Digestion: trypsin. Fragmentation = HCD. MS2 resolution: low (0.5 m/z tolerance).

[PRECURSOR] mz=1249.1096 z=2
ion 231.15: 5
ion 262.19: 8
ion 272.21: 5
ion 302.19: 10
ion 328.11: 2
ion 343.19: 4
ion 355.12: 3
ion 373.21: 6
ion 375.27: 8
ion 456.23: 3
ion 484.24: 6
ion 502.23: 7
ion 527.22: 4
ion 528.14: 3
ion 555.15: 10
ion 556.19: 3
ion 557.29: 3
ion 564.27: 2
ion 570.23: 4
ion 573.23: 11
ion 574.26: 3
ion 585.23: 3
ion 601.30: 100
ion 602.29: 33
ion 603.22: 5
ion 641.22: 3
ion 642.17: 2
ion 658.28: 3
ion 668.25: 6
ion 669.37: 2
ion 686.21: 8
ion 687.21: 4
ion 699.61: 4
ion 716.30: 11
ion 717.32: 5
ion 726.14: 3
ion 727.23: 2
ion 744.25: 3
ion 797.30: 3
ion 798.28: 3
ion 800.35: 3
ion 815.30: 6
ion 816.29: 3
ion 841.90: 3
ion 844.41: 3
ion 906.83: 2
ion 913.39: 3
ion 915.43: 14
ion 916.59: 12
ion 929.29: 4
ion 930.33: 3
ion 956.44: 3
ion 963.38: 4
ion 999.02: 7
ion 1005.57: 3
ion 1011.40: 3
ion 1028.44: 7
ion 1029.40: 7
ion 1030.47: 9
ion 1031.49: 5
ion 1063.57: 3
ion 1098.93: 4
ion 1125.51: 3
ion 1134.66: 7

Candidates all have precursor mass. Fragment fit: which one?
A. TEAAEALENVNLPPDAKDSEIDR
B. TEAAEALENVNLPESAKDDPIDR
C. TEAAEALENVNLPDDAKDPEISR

Option C: TEAAEALENVNLPDDAKDPEISR. Compare the matched b and y ions: 13 for A, 14 for B and 20 for C.

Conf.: high, 99%
Peak labels:
m/z 262.19: y2
m/z 375.27: y3
m/z 601.30: y5
m/z 716.30: y6
m/z 844.41: y7
m/z 915.43: y8
m/z 1030.47: y9
m/z 841.90: y15(2+)
m/z 231.15: b2
m/z 302.19: b3
m/z 373.21: b4
m/z 502.23: b5
m/z 573.23: b6
m/z 815.30: b8
m/z 1028.44: b10
m/z 355.12: b4-H2O
m/z 484.24: b5-H2O
m/z 555.15: b6-H2O
m/z 668.25: b7-H2O
m/z 797.30: b8-H2O
m/z 1011.40: b10-NH3
m/z 1125.51: b11-NH3
m/z 658.28: a7
m/z 556.19: b6-H2O M+1
m/z 574.26: b6 M+1
m/z 602.29: y5 M+1
m/z 669.37: b7-H2O M+1
m/z 717.32: y6 M+1
m/z 816.29: b8 M+1
m/z 1031.49: y9 M+1